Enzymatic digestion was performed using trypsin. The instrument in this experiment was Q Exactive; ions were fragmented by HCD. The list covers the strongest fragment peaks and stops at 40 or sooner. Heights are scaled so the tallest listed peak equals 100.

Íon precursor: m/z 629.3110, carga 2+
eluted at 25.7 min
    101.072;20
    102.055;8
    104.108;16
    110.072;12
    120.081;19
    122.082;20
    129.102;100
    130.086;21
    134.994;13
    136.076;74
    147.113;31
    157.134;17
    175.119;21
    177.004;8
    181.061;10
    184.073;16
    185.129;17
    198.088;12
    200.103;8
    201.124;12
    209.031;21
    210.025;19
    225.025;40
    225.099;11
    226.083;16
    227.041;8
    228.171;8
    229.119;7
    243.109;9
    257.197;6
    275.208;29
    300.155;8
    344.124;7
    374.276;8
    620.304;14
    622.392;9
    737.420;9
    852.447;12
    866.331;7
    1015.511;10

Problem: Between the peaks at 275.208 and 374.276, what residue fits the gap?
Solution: The match is valine (V): gap 99.068, residue mass 99.068.

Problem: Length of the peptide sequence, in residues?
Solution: 10 residues in total.

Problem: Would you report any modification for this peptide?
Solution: No, none.

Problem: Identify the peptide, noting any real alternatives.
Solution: QNYDDTFVKK
Assignment confidence: 99%

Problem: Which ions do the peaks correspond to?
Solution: a1 at 101.072, imm(F) at 120.081, y1-H2O at 129.102, y1-NH3 at 130.086, imm(Y) at 136.076, y1 at 147.113, b2-H2O at 225.099, b2-NH3 at 226.083, int(VK) at 228.171, b2 at 243.109, y2-H2O at 257.197, y2 at 275.208, y3 at 374.276, precursor-H2O^2 at 620.304, y5 at 622.392, y6 at 737.420, y7 at 852.447, b7-H2O at 866.331, y8 at 1015.511